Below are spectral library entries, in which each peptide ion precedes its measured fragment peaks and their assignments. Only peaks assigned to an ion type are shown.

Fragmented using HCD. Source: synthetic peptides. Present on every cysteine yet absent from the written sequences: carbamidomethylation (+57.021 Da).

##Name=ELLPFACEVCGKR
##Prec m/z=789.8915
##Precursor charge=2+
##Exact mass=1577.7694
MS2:
120.081(15) immonium F|175.119(27) y1|183.149(5) int. LP-CO|186.124(3) int. GK|211.143(4) int. LP|215.139(80) a2
217.133(44) int. PF-CO|225.122(13) b2-H2O|243.134(59) b2|245.129(27) int. PF|290.079(3) int. CE|316.166(15) int. PFA
343.210(3) y3-NH3|346.153(4) int. CGK|360.235(8) y3|389.149(3) int. CEV|454.709(6) y7 2+|476.193(7) int. PFAC
490.226(7) y8 2+|503.243(4) y4-NH3|520.265(13) y4|563.762(10) y9 2+|605.240(7) int. PFACE|612.284(27) y10 2+
619.338(20) y5|668.830(4) y11 2+|704.311(5) int. PFACEV|748.377(21) y6|908.406(43) y7|962.421(6) y8-NH3
979.444(72) y8|1126.510(37) y9|1206.541(10) y10-NH3|1223.565(100) y10|1336.648(4) y11
//
Probability: 99%

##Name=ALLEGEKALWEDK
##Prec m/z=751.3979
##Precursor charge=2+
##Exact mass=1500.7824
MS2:
129.102(29) y1-H2O|130.086(5) y1-NH3|147.112(28) y1|157.133(18) a2|185.128(29) b2|262.141(30) y2
298.212(20) b3|391.185(10) y3|427.253(7) b4|577.264(21) y4|602.801(20) y10 2+|659.338(62) y11 2+
690.357(16) y5|715.874(22) y12 2+|742.384(100) precursor-H2O 2+|761.389(19) y6|925.537(19) b9|1075.546(41) y9
1204.588(30) y10|1240.640(12) b11|1317.667(15) y11|1355.662(14) b12
//
Probability: 99%

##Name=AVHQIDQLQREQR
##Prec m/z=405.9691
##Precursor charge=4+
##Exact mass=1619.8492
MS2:
110.071(100) immonium H|112.086(16) immonium R-NH3|143.118(30) a2|158.093(12) y1-NH3|175.119(62) y1|209.138(8) int. VH-CO
237.134(25) int. VH|244.093(8) int. DQ|266.124(39) int. HQ|286.151(15) y2-NH3|290.162(19) b3-H2O|303.177(32) y2
308.171(33) b3|350.180(17) y5-NH3 2+|358.693(27) y5 2+|365.192(11) int. VHQ|414.209(9) y3-H2O|415.237(40) y6 2+
432.220(22) y3|436.229(27) b4|440.236(11) b11 3+|470.259(10) y7-H2O 2+|470.752(63) y7-NH3 2+|479.265(47) y7 2+
494.239(12) int. HQID|536.779(23) y8 2+|571.292(16) y4-NH3|593.323(15) y9 2+|648.841(9) y10-NH3 2+|657.350(20) y10 2+
664.335(8) b6|699.351(19) y5-NH3
//
Probability: 99%

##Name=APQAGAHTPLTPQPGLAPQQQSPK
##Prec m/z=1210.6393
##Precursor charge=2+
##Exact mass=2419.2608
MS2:
226.119(13) int. PQ|239.113(8) int. HT|244.165(18) y2|297.156(8) b3|331.197(19) y3|354.177(11) int. PQQ
367.171(5) int. GAHT|397.220(5) a5|425.212(8) b5|442.236(8) y4-NH3|459.257(11) y4|468.254(5) a6
482.235(10) int. PQQQ|496.254(14) b6|562.276(6) int. PQAGAH|564.312(6) int. PQPGLA|570.284(7) y5-NH3|587.311(10) y5
605.318(14) a7|633.308(42) b7|706.359(21) a8|716.348(30) b8-H2O|734.358(90) b8|794.413(5) y7-H2O
795.404(9) y7-NH3|812.426(100) y7|883.464(30) y8|926.482(7) b10-H2O|944.496(13) b10|963.011(8) y18 2+
996.547(5) y9|1027.531(27) b11-H2O|1045.541(34) b11|1053.559(5) y10|1062.572(5) y21 2+|1063.079(8) y21 2+ isotope
1150.624(51) y11|1175.110(7) y23 2+|1201.635(31) precursor-H2O 2+|1202.135(62) precursor-NH3 2+|1252.641(8) b13-H2O|1270.658(23) b13
1375.736(50) y13|1476.774(12) y14|1537.831(12) b16|1590.842(8) b17-H2O|1608.850(28) b17|1669.880(7) y16-NH3
1686.921(45) y16|1787.946(8) y17|1788.960(11) y17 isotope
//
Probability: 99%

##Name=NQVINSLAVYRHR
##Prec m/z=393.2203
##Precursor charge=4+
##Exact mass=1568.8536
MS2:
110.071(6) immonium H|136.076(8) immonium Y|143.118(11) int. AV-CO|171.113(3) int. AV|173.128(11) int. SL-CO|175.119(29) y1
201.123(4) int. SL|226.082(7) b2-NH3|228.134(3) int. QV|243.109(29) b2|307.661(4) y4-NH3 2+|312.178(6) y2
316.174(8) y4 2+|325.148(4) b3-NH3|342.177(27) b3|357.192(3) y5-NH3 2+|365.709(17) y5 2+|401.227(100) y6 2+
451.253(4) y3-NH3|455.261(7) b4|457.770(15) y7 2+|490.279(8) int. AVYR|501.285(16) y8 2+|549.302(8) y9-H2O 2+
549.798(12) y9-NH3 2+|558.307(8) y9 2+|606.339(4) y10-NH3 2+|614.313(15) y4-NH3|713.387(3) y5-NH3|784.419(4) y6-NH3
//
Probability: 99%

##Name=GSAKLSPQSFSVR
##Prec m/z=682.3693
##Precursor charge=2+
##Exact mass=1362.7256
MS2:
145.060(2) b2|175.119(7) y1|198.087(7) b3-H2O|200.139(20) int. AK|216.097(1) b3|226.119(1) int. PQ
242.185(2) int. KL|274.187(1) y2|287.171(2) int. SAK|326.182(9) b4-H2O|329.219(2) int. KLS|344.193(10) b4
361.221(2) y3|400.256(2) int. SAKL|410.719(3) y7 2+|429.282(7) a5|439.266(21) b5-H2O|457.276(32) b5
508.288(3) y4|516.316(3) a6|526.298(5) b6-H2O|544.309(18) b6|566.313(1) y10-NH3 2+|574.824(15) y10 2+
595.320(5) y5|610.343(6) y11 2+|653.855(1) y12 2+|673.364(12) precursor-H2O 2+|673.865(12) precursor-H2O 2+ isotope|723.377(3) y6
802.423(1) y7-H2O|803.407(3) y7-NH3|820.430(77) y7|889.460(3) y8-H2O|890.444(3) y8-NH3|907.463(100) y8
1002.537(2) y9-H2O|1003.525(3) b10|1020.547(68) y9|1148.643(4) y10
//
Probability: 99%